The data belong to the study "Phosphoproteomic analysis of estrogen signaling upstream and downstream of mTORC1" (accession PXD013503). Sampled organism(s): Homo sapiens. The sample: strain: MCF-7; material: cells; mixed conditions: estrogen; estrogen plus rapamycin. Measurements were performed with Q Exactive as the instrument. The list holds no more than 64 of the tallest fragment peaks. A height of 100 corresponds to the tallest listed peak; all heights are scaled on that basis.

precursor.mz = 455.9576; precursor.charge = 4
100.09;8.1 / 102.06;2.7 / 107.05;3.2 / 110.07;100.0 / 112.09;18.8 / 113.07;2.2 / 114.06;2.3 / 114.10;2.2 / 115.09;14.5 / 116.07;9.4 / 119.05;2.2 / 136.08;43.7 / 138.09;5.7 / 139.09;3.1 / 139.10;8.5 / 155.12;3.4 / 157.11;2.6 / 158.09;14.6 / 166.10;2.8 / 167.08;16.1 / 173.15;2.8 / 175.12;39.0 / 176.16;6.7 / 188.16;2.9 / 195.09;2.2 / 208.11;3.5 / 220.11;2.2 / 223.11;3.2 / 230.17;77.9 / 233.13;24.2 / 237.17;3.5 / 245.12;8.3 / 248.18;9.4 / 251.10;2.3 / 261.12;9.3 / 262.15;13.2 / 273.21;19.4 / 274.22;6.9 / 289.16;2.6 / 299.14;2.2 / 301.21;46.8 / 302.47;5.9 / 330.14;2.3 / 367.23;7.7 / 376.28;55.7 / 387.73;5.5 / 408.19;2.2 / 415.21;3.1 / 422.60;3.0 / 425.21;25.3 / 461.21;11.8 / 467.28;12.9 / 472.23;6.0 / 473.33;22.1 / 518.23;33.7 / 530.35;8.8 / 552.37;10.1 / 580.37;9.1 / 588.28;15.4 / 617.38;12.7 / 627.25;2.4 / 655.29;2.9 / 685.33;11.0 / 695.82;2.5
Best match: [TMT6plex]-YRRS[Phospho]PS[Phospho]PYYSR, 0.98
Modified residues: a TMT 6/10/11-plex tag on the N-terminus, phosphorylation on S4 and phosphorylation on S6 | Molecular formula: C72[13C]4H116N21[15N]O26P2 | Backbone bonds with an ion: 5 of 10 | Residues the ladder does not order: Y1-S6
Annotation: 112.09 = R-NH3 immonium, 136.08 = Y immonium, 157.11 = y1-H2O, 158.09 = y1-NH3, 175.12 = y1, 230.17 = cleaved tag, 245.12 = y2-NH3, 262.15 = y2, 387.73 = b4-H3PO4++, 408.19 = y3-NH3, 425.21 = y3, 588.28 = y4, 685.33 = y5